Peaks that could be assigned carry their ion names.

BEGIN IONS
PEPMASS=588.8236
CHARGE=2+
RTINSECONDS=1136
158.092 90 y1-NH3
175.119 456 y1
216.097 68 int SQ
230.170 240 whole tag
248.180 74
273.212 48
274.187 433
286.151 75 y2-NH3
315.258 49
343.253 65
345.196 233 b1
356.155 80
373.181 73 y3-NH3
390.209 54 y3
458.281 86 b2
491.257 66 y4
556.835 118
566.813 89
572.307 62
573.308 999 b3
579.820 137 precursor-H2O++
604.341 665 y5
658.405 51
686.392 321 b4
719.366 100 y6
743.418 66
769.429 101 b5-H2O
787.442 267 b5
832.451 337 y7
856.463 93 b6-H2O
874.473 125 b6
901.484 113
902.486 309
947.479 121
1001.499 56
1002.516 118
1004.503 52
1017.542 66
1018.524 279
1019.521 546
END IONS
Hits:
1. [TMT6plex]-DLDITSQR	confident
Calculated mass: 1175.6349 Da
Precursor neutral mass: 1175.633 Da
Order taken from the database: none

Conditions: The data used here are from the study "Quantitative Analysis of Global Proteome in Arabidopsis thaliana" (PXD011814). The analysed material came from Arabidopsis thaliana. Recorded for this sample: material: seedling. Digestion enzyme: trypsin. The spectra come from Q Exactive, and fragmentation was by HCD.